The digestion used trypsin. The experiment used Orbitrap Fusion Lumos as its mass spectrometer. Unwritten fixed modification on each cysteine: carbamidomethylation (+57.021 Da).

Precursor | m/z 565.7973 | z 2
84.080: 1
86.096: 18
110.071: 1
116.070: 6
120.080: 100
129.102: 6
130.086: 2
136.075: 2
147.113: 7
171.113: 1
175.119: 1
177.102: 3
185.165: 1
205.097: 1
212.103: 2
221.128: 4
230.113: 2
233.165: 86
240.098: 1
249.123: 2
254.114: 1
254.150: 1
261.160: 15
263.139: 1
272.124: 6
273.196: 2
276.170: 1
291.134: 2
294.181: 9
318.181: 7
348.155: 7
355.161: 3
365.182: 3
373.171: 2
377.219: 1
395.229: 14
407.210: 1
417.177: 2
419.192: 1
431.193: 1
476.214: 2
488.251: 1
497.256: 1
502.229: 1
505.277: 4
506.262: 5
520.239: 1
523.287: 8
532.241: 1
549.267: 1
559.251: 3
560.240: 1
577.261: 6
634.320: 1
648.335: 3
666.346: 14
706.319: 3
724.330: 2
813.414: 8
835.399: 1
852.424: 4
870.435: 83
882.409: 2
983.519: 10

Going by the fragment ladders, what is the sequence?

Since the precursor at m/z 565.7973 has charge 2+, its neutral mass is 1129.580 Da.

y-ion ladder, read starting at the C-terminus, from H2O plus a proton (19.018):
y1 147.113: +128.095 = K
y2 294.181: +147.068 = F
y3 395.229: +101.048 = T
y4 523.287: +128.058 = Q
y5 666.346: +143.059 = E(+14.02)
y6 813.414: +147.068 = F
y7 870.435: +57.021 = G
y8 983.519: +113.084 = L/I
Final y -> MH+: 147.07 = F

b series, N-terminal residue first, counted from a proton (1.007):
b2 261.160: +260.153 = maybe F + L/I; order not shown
b3 318.181: +57.021 = G

The matched sequence, FLGFE(me)QTFK, has a theoretical mass of 1129.581 Da. The steps do not tell L from I, so the letters chosen there are not shown by the ladders.

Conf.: 90%
Peak identities: F immonium 120.08, a2 233.17, y7 870.44, L/I immonium 86.10, b2 261.16, y3 395.23, y5 666.35, y8 983.52, y2 294.18, y6 813.41, y4 523.29, int GFE(me) 348.16, y1 147.11, b3 318.18, y1-H2O 129.10, int E(me)Q 272.12, y4-NH3 506.26, int TF-CO 221.13, y4-H2O 505.28, y7-H2O 852.42, y5-H2O 648.34, int E(me)QT-H2O 355.16, int GF-CO 177.10, y1-NH3 130.09, int GFE(me)Q 476.21, int QT 230.11, int QT-H2O 212.10, int E(me)QT 373.17, int TF 249.12, int FE(me) 291.13, int GF 205.10, int E(me)Q-H2O 254.11, int FE(me)Q 419.19, int LG 171.11, y6(2+) 407.21, y2-H2O 276.17, y3-H2O 377.22, K-NH3 immonium 84.08, int FE(me)-CO 263.14, int FE(me)QT 520.24